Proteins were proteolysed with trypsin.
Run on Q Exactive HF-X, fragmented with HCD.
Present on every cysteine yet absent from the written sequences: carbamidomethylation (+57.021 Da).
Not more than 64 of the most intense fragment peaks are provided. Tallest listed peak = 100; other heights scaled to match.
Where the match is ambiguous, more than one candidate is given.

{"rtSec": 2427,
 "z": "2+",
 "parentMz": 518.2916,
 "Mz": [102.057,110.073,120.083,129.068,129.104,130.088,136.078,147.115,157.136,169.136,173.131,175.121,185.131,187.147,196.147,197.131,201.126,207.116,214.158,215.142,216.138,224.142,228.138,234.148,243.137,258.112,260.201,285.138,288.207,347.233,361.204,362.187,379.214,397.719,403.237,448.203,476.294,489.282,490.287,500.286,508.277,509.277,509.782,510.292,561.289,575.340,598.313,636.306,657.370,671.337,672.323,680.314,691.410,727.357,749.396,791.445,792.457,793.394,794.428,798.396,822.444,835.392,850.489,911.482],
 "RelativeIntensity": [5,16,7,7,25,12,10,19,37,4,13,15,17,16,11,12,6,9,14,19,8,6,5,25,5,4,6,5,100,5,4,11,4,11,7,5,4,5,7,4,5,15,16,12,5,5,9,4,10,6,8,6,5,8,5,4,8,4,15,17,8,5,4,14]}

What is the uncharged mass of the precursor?
1034.569 Da = 2 × (m/z − 1.00728).

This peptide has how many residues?
Length: 8 residues.

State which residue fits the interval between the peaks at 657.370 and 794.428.
Gap: 137.058 | Match: histidine (H) | Residue mass: 137.059

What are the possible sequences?
QIHFYISK
Confidence: probable
Other candidates: QIHFYLSK, unlikely
The sequence fits with Ile and with Leu.

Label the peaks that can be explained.
y1 (147.115) | y2 (234.148) | y3 (347.233) | y5 (657.370) | y6 (794.428) | y6^2 (397.719) | b3 (379.214) | y1-H2O (129.104) | y1-NH3 (130.088) | y2-H2O (216.138) | b2-H2O (224.142) | b3-H2O (361.204) | b3-NH3 (362.187) | b4-H2O (508.277) | b5-H2O (671.337) | b5-NH3 (672.323) | a2 (214.158) | p-NH3^2 (509.782) | internal-HFY (448.203) | internal-IHFY (561.289) | imm. H (110.073) | imm. F (120.083) | imm. Y (136.078)

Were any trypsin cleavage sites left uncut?
Missed cleavages: none.